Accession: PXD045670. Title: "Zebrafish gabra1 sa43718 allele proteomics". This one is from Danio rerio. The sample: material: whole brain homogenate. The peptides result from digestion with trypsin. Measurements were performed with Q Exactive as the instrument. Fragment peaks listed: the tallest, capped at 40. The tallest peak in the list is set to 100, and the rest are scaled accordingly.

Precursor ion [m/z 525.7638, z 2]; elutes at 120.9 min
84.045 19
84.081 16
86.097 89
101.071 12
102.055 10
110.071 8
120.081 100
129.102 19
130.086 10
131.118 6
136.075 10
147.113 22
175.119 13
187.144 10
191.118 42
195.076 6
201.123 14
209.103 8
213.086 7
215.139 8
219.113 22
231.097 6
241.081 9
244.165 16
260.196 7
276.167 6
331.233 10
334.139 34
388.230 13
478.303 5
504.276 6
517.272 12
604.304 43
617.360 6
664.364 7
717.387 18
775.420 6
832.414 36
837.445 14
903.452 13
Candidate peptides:
* FADLSEAAAR 0.99
Modifications: none
Chemical formula: C45H71N13O16
Theoretical neutral mass: 1049.5142 Da
Mass error: -1.1 ppm
Backbone bonds with an ion: 7 of 9
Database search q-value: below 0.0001
Protein match: Vimentin (vim, Q9YHX5)
Taxon: Danio rerio
Ion assignments:
84.045 → immonium E-H2O
86.097 → immonium L/I
102.055 → immonium E
120.081 → immonium F
175.119 → y1
191.118 → a2
201.123 → int. LS
219.113 → b2
334.139 → b3
388.230 → y4
517.272 → y5
604.304 → y6
717.387 → y7
832.414 → y8
903.452 → y9